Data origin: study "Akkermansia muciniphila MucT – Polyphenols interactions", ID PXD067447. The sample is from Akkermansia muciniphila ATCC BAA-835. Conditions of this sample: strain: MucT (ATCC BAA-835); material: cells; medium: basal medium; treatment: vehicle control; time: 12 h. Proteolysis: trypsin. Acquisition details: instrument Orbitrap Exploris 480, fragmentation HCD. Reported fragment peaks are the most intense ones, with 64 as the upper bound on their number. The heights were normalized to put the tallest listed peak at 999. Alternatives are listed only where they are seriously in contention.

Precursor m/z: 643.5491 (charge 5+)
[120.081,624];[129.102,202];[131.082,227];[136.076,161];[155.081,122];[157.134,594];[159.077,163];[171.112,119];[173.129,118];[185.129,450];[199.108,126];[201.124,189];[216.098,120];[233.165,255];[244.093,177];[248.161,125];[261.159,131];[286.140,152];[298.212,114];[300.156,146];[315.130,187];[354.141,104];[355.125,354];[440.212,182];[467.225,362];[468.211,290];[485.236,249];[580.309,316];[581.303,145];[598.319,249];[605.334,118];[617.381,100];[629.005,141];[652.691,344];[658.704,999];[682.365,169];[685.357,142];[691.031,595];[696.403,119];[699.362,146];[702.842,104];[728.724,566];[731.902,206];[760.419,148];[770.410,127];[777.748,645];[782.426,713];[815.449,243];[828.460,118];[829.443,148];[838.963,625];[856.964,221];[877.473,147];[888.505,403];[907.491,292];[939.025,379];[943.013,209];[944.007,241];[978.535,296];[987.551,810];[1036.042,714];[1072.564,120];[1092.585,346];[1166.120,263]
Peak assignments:
y5	617.381
y14^2+	828.460
y15^2+	856.964
y16^2+	907.491
y16^3+	605.334
y17^2+	943.013
y17^3+	629.005
y18^2+	978.535
y18^3+	652.691
y19^2+	1036.042
y19^3+	691.031
y20^2+	1092.585
y20^3+	728.724
y21^2+	1166.120
y21^3+	777.748
y22^3+	815.449
y24^3+	877.473
b2	185.129
b3	298.212
b8	699.362
b9	770.410
b21^3+	685.357
y1-H2O	129.102
a2	157.134
int(SA-CO)	131.082
int(SA)	159.077
int(IS-CO)	173.129
int(IS)	201.124
int(SAG)	216.098
int(LF-CO)	233.165
int(GAD)	244.093
int(LF)	261.159
int(DAL)	300.156
int(AGAD)	315.130
imm(F)	120.081
Candidates:
#1 ALISAGADALFIDAATGHTTRVMDVVSNLRK [0.99]
Mods: none
Theoretical neutral mass: 3212.6976 Da
Error: +3.6 ppm
Intensity explained: 53%
Bond coverage: 15 of 30
Species: Akkermansia muciniphila
Further peaks fit a co-eluting peptide: QAGDLLPTVITVYKDKSFSFITK (4+, m/z 643.61): y2 248.161, b5 485.236, b6 598.319, y7 829.443, y9 1072.564